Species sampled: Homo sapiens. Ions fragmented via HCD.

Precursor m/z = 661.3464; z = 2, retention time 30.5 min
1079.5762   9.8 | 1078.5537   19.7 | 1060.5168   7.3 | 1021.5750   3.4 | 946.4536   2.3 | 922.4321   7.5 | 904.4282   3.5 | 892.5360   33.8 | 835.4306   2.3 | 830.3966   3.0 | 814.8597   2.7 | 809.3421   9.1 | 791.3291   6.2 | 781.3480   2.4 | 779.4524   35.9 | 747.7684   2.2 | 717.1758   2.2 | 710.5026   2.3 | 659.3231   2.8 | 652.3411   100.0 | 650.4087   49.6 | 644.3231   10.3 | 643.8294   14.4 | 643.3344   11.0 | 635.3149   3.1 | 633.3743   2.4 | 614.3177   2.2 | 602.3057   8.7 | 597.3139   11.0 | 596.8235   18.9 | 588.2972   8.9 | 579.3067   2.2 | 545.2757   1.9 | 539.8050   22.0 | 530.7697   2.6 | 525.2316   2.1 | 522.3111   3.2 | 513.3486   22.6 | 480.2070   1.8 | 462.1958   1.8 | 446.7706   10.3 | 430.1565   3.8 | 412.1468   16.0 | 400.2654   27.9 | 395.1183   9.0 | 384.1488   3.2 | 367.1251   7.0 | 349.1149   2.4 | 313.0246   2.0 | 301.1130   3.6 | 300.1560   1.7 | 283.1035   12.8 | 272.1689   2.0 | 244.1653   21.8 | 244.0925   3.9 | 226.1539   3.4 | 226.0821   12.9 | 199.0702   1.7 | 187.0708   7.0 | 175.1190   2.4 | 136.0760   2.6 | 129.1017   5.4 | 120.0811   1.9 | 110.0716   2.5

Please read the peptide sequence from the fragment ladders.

Since the precursor at m/z 661.3464 has charge 2+, its neutral mass is 1320.678 Da.

Here is the y series, read from the C-terminus and starting from water plus a proton (19.018):
y2 244.1653: +225.1475 = possibly K + P (order not shown)
y3 400.2654: +156.1001 = R
y4 513.3486: +113.0832 = L/I
y5 650.4087: +137.0601 = H
y6 779.4524: +129.0437 = E
y7 892.5360: +113.0836 = L/I
y8 1021.5750: +129.0390 = E
Taking the last y ion from MH+ leaves 300.11 = possibly H + Y, or N + W (order not shown)

Beginning at a proton (1.007), read the b ions from the N-terminus:
b2 244.0925: +243.0852 = possibly D + Q, or E + N, or G + W (order not shown)
b3 301.1130: +57.0205 = G
b4 430.1565: +129.0435 = E
b? 809.3421: +379.1856 = an unread stretch
b? 922.4321: +113.0900 = L/I
From the final b ion to the full peptide (MH+, water subtracted): 381.24 = an unread stretch

Together the steps give [243.0852]GELEHLR[225.1475], with each open stretch written as its mass. L is written for L/I.

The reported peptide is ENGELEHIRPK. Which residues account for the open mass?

243.0852 = EN (calculated 243.086)
225.1475 = PK (calculated 225.148)
The whole peptide comes to 1320.679 Da, against 1320.678 measured.

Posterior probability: 99%
Ions assigned: 652.3411 is prec-H2O++, 650.4087 is y5, 779.4524 is y6, 892.5360 is y7, 400.2654 is y3, 513.3486 is y4, 539.8050 is y9++, 244.1653 is y2, 596.8235 is y10++, 412.1468 is b4-H2O, 226.0821 is b2-H2O, 283.1035 is b3-H2O, 446.7706 is y7++, 809.3421 is b7, 588.2972 is b10++, 922.4321 is b8, 1060.5168 is b9-H2O, 187.0708 is int. GE, 791.3291 is b7-H2O, 129.1017 is y1-H2O, 244.0925 is b2, 430.1565 is b4, 301.1130 is b3, 1021.5750 is y8, 226.1539 is y2-H2O, 110.0716 is imm(H), 781.3480 is a7, 525.2316 is b5-H2O, 300.1560 is int. GEL